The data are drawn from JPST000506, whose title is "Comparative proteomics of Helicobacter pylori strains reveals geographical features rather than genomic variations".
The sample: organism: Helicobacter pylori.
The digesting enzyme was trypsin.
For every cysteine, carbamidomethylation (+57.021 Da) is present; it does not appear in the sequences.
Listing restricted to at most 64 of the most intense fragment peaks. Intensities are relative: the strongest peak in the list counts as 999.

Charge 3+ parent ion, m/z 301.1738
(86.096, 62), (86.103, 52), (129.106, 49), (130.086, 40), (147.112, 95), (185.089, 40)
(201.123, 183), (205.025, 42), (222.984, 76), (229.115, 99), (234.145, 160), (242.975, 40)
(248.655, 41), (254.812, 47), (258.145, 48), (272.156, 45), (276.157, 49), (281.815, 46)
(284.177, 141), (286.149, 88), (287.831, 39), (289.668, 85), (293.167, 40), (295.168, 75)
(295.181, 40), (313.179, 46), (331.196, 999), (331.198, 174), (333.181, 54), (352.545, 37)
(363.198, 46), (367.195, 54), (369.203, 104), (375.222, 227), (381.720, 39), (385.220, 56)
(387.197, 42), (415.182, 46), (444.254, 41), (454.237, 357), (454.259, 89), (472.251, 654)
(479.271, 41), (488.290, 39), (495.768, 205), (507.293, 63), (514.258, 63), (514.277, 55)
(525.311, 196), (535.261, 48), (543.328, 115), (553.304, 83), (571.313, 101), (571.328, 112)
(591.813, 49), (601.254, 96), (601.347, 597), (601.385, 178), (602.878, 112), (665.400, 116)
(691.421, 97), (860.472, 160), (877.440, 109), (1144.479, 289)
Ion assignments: 130.086 is y1-NH3, 147.112 is y1, 234.145 is y2, 286.149 is b2, 295.168 is prec-H2O^3, 331.198 is y3, 369.203 is b7-H2O^2, 385.220 is b3, 444.254 is a4, 454.237 is b4-H2O, 472.251 is b4, 543.328 is a5, 553.304 is b5-H2O, 571.313 is b5
Peptide call: ERVSVPSK, confident
Chemical formula: C38H68N12O13; Precursor error: -3.7 ppm; Backbone bonds with an ion: 6 of 7; Neutral mass: 900.500 Da; Residues the ladder does not order: E1-R2